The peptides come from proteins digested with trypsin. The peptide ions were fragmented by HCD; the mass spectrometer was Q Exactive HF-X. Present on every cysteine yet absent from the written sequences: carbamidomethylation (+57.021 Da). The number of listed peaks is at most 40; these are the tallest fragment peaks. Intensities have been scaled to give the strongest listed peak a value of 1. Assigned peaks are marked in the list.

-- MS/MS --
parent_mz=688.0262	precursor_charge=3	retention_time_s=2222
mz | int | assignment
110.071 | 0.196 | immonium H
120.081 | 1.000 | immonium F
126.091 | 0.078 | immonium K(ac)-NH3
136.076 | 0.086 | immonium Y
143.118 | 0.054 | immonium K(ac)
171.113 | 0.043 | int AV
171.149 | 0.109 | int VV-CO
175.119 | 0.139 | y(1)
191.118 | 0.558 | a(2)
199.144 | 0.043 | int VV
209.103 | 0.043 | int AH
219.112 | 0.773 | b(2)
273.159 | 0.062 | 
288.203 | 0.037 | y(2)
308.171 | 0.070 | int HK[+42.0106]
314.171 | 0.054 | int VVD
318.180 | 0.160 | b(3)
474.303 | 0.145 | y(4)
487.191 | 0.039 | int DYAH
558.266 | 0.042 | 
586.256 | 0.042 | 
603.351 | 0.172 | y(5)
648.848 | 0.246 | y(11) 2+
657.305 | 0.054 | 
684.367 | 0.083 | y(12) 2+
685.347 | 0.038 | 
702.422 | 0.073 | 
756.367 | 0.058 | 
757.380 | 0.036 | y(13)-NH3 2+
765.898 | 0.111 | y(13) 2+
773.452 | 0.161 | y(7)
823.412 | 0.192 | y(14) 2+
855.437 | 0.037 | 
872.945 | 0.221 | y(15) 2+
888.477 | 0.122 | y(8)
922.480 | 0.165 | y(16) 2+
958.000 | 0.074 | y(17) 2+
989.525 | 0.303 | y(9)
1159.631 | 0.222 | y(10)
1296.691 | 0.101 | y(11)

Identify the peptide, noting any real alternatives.
1. FAVVDYAHK[+42.0106]TDAVESVLR - confident

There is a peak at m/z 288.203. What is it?
The ion at m/z 288.203 is y(2), corresponding to the last 2 residues (LR), charge 1+.

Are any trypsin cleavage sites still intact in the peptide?
None present.

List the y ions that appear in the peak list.
y1, y2, y4, y5, y7, y8, y9, y10, y11, y12, y13, y14, y15, y16 and y17.

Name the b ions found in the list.
b2 and b3.